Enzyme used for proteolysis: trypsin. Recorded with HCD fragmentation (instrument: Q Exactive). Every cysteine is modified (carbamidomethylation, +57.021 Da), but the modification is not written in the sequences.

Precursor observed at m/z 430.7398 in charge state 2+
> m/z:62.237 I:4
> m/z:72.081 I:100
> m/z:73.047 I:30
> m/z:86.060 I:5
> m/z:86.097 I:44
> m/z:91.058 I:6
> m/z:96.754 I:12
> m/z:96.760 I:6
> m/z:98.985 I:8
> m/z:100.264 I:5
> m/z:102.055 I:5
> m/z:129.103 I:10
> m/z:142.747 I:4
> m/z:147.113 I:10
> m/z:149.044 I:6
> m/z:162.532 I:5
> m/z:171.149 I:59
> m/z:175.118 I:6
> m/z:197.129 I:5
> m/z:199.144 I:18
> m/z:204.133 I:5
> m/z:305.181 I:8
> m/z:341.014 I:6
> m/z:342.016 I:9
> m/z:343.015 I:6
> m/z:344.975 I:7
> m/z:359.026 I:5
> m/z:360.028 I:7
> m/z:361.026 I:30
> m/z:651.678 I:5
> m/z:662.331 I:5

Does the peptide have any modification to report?
The answer is no.

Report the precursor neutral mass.
The value is 859.465 Da, the product of (m/z − 1.00728) and 2.

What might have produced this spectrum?
VVDIETGK 98%

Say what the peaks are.
72.081 imm V, 171.149 a2, 86.097 imm L/I, 199.144 b2, 129.103 y1-H2O, 147.113 y1, 305.181 y3, 102.055 imm E, 662.331 y6, 204.133 y2